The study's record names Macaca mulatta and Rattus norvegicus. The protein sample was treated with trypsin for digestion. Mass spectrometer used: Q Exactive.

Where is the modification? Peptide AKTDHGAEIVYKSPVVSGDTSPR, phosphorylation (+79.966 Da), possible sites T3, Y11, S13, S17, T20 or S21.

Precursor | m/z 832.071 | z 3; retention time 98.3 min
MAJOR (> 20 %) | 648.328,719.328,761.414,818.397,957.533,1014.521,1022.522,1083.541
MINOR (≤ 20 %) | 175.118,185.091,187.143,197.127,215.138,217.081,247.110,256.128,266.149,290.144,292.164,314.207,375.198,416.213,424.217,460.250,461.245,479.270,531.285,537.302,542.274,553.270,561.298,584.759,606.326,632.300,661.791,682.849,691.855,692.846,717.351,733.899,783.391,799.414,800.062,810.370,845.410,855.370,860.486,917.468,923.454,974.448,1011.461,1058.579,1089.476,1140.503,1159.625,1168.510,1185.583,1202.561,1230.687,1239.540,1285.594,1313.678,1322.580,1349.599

Modification at S13 explains b11 at 1185.583 and b12 at 1313.678; modification at Y11 does not. For y7 at 719.328, y8 at 818.397 and y10 at 1014.521, S13 gives a match and placement on S17 gives none. S13 accounts for y7 at 719.328, y8 at 818.397 and y10 at 1014.521, which T20 cannot do. The site of modification is S13; the peptide is AKTDHGAEIVYKS(ph)PVVSGDTSPR.

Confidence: confident
Fragment matches:
- y1, 175.118
- b4, 416.213
- y4, 460.250
- y11-H3PO4²⁺, 542.274
- b5, 553.270
- y12-H3PO4²⁺, 606.326
- y6, 632.300
- b13-H3PO4²⁺, 691.855
- y7, 719.328
- p-H3PO4³⁺, 799.414
- b8, 810.370
- y8, 818.397
- y9, 917.468
- b9, 923.454
- y10, 1014.521
- b10, 1022.522
- y11-H3PO4, 1083.541
- b11, 1185.583
- b12, 1313.678